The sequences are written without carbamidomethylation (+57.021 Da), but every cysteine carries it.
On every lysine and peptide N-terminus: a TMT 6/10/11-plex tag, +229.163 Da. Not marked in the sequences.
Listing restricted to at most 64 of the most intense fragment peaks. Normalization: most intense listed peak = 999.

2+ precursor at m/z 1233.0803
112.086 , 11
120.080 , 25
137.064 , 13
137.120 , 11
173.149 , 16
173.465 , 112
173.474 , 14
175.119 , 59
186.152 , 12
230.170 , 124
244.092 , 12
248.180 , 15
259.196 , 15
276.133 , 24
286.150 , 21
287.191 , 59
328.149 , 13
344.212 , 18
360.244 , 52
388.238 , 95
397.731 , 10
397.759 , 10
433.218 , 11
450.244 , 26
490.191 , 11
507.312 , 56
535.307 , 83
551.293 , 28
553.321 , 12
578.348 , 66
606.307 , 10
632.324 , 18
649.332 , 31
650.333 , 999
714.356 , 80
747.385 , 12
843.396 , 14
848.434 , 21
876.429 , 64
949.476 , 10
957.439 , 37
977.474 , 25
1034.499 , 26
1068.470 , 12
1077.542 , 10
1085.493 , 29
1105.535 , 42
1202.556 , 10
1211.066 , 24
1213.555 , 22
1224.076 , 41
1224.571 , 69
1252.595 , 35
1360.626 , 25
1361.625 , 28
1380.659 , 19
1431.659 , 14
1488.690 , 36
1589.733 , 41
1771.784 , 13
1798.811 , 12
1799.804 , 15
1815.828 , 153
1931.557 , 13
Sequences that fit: {"GTFDPETGAFQQNEYTFQR": 0.99}
Formula: C107[13C]4H158N27[15N]O36 | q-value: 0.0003 | Protein's organism: Chaetomium thermophilum | Neutral mass: 2464.146 Da | Order not fixed by the main ion series: F17-Q18
Fragment assignments:
650.333 b4
1815.828 y15
230.170 whole tag
388.238 b2
535.307 b3
714.356 y5
1224.571 p-NH3^2
876.429 b6
287.191 b1
175.119 y1
507.312 a3
360.244 a2
1105.535 b9
1589.733 y13
1224.076 p-H2O^2
957.439 y7
1488.690 y12
1252.595 b10
1085.493 y8
551.293 y4
1361.625 y10 13C
450.244 y3
1034.499 b8
120.080 Imm-F
1360.626 y10
977.474 b7
276.133 int. FQ
1213.555 y9
286.150 y2-NH3
848.434 a6
1380.659 b11
632.324 b4-H2O
259.196 a1
1799.804 y15-NH3 13C
1431.659 y11
843.396 y6
328.149 int. PET
747.385 b5
1068.470 y8-NH3
244.092 int. NE
1798.811 y15-NH3
112.086 Imm-R-NH3
433.218 y3-NH3
1077.542 a9
949.476 a7

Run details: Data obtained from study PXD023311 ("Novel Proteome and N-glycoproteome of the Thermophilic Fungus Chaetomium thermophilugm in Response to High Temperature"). Sample species: Thermochaetoides thermophila. Conditions of this sample: strain: CGMCC 3.17990; material: mycelium; medium: CCM medium; time: 3 days growth; temperature: 30, 50 and 55 °C mixed in one TMT set; fraction: 12. Digestion: trypsin. Instrument: Q Exactive Plus; fragmentation: HCD.